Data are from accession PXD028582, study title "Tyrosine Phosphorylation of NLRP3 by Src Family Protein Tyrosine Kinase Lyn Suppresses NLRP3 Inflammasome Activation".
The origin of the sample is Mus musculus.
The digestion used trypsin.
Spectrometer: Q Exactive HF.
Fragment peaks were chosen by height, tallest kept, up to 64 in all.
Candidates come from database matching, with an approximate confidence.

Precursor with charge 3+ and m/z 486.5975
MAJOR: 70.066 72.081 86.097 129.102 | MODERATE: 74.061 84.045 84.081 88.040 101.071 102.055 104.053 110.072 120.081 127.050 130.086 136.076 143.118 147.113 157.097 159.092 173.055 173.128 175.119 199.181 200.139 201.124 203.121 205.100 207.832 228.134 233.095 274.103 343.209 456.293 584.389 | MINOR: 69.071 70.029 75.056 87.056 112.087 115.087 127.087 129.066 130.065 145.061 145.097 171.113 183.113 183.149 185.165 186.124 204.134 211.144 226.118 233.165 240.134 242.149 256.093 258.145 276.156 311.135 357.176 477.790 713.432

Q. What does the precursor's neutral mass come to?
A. By the relation M = (m/z − 1.00728) × 3, M is 1456.771 Da.

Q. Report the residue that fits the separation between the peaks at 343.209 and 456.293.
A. A gap of 113.084 fits leucine or isoleucine (L/I), residue mass 113.084.

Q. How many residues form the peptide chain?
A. The peptide is 14 residues long.

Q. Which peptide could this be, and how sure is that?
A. GDTMVAGLEKIPAR
Chance of being right: 0.99

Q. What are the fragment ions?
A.
- imm P, 70.066
- imm V, 72.081
- imm T, 74.061
- imm E-H2O, 84.045
- imm K-NH3, 84.081
- imm L/I, 86.097
- imm D, 88.040
- int. AG-CO, 101.071
- imm E, 102.055
- imm M, 104.053
- imm R-NH3, 112.087
- int. AG, 129.066
- int. VA-CO, 143.118
- a2, 145.061
- int. VA, 171.113
- b2, 173.055
- y1, 175.119
- int. IP-CO, 183.149
- int. TM-CO, 205.100
- int. IP, 211.144
- int. VAG, 228.134
- int. TM, 233.095
- int. EK-H2O, 240.134
- int. AGL, 242.149
- b3-H2O, 256.093
- int. EK, 258.145
- b3, 274.103
- y3, 343.209
- y4, 456.293
- y9^2, 477.790
- y5, 584.389
- y6, 713.432